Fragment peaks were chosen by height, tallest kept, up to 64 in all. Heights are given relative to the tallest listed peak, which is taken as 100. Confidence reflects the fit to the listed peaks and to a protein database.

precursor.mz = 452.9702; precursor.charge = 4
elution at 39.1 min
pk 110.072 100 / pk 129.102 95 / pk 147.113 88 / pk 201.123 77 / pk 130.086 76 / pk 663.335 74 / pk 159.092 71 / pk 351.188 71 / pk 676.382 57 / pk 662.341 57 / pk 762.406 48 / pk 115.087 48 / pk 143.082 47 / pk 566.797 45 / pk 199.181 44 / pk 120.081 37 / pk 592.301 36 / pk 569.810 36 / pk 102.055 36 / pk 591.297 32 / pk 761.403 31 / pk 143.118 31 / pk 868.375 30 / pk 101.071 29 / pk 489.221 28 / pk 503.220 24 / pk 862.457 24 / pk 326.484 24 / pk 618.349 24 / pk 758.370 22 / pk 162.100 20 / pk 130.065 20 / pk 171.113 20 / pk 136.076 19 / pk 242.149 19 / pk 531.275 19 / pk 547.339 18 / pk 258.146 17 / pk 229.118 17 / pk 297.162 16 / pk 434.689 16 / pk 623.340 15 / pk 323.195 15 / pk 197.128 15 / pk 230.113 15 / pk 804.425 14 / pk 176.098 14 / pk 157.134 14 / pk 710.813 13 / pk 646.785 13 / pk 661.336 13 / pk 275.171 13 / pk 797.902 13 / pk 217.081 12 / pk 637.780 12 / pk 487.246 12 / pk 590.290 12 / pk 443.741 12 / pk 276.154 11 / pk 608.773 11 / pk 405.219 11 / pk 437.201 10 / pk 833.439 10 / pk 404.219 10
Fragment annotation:
mz,ion
101.071,Imm-Q
102.055,Imm-E
110.072,Imm-H
129.102,y1-H2O
130.086,y1-NH3
147.113,y1
159.092,Imm-W
176.098,b3++
258.146,y2-H2O
276.154,y2
297.162,b5++
323.195,a3
351.188,b3
434.689,b8++
503.220,b9++
608.773,y10++
618.349,y5
637.780,b11-H2O++
646.785,b11++
710.813,b12++
804.425,y6
868.375,b8
ID: RGHIEDCGHWTQIEK
Assignment confidence: 0.99
Not ruled out: n/a
Molecular formula: C77H117N25O24S; Calculated mass: 1807.8424 Da; Cleavages seen: 9 of 14; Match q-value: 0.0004; Protein match: Bifunctional epoxide hydrolase 2 (Ephx2, P34914); Taxon: Mus musculus; Neutral mass: 1807.852 Da

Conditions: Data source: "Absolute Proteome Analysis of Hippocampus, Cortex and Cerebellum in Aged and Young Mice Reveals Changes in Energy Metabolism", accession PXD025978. Species of origin: Mus musculus. Experimental condition: strain: C57BL/10J; extract: SDS lysate, MED FASP LysC and trypsin digest. The sample was digested using trypsin. Fragmentation was carried out by HCD, with Q Exactive HF as the instrument.